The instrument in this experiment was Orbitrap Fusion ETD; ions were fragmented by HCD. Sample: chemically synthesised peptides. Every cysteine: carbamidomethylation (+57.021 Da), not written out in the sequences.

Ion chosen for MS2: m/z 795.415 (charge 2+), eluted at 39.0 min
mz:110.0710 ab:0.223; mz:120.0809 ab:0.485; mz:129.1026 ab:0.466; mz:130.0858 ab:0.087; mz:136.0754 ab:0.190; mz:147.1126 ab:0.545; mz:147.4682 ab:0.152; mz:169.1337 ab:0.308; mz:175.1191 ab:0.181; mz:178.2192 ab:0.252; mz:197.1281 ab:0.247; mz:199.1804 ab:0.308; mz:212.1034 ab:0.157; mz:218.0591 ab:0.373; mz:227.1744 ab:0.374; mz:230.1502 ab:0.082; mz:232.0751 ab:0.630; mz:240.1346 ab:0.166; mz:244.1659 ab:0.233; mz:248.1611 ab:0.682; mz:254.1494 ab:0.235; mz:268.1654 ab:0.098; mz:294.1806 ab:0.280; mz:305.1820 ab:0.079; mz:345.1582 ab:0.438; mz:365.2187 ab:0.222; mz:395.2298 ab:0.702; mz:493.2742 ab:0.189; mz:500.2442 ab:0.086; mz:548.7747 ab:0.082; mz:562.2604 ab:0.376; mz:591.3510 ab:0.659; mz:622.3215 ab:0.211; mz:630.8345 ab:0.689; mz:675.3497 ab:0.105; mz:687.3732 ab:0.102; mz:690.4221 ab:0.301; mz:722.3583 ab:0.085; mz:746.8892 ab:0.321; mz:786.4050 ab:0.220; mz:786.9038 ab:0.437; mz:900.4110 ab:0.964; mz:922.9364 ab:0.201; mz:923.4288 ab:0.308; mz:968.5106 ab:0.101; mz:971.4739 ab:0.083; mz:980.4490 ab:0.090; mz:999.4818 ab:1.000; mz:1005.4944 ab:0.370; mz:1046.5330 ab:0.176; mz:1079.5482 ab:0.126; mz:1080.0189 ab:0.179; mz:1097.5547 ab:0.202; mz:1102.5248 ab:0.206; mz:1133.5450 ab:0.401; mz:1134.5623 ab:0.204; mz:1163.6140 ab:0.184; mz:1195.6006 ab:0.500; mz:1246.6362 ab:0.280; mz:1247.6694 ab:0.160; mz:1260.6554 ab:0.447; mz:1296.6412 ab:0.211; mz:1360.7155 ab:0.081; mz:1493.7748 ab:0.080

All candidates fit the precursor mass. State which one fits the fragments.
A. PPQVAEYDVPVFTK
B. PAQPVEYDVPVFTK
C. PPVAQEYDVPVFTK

C: PPVAQEYDVPVFTK. Number of matched b and y ions: 13 for A, 13 for B and 16 for C.

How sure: secure, 99%
Fragment assignments:
- immonium F, 120.0809
- y1-H2O, 129.1026
- y1-NH3, 130.0858
- immonium Y, 136.0754
- y1, 147.1126
- internal PV-CO, 169.1337
- internal PV, 197.1281
- y2-H2O, 230.1502
- y2, 248.1611
- internal PVA, 268.1654
- b3, 294.1806
- b4, 365.2187
- y3, 395.2298
- b5, 493.2742
- y5, 591.3510
- b6, 622.3215
- y6, 690.4221
- y13++, 746.8892
- precursor-H2O++, 786.4050
- precursor-NH3++, 786.9038
- b8, 900.4110
- y8, 968.5106
- a9, 971.4739
- b9, 999.4818
- y9-H2O, 1079.5482
- y9, 1097.5547
- b11, 1195.6006
- y11, 1296.6412